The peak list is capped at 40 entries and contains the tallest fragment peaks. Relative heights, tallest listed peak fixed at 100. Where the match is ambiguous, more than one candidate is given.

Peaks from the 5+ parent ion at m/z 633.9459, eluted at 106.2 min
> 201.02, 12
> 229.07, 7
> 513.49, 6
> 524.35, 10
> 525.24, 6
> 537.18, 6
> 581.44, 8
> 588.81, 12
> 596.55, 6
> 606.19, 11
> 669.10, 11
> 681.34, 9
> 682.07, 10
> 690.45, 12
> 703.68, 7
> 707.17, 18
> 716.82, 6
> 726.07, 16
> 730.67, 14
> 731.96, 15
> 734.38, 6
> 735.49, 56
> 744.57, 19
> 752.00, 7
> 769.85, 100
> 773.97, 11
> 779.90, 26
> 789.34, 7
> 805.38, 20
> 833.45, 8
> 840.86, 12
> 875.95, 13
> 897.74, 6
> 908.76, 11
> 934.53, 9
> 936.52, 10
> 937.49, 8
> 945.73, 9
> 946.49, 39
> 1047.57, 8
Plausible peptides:
1) DILTVLEKHLIPNAASAESKVFYYKMKG, probability 99%
Modifications: none
Elemental formula: C146H233N35O41S
Precursor mass error: -0.4 ppm
Bonds covered: 10 of 27
Protein match: Checkpoint signal transducer rad24 (rad24, P42656)
Residues: 101-128
Residues the ladder does not order: D1-I2, L3-T4, V5-P12, E18-V21, Y23-G28
Fragment annotation:
a2: 201.02
b2: 229.07
b5-H2O: 524.35
y14+++: 537.18
b17+++: 596.55
y11++: 690.45
y12++: 726.07
y13++: 769.85
b14++: 779.90
y6: 789.34
y14++: 805.38
y15++: 840.86
y16++: 897.74
y24+++: 908.76
y7: 936.52

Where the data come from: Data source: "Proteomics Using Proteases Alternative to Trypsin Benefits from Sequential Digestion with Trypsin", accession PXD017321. In terms of species, the sample is from Schizosaccharomyces pombe OY26. Sample details: strain: oy26; material: whole cell lysate; extract: in-gel digest with AspN. Digestion protease: Asp-N. The fragmentation method was CID, and the measurements were made on LTQ Orbitrap Elite. MS2 resolution: low (0.5 m/z tolerance).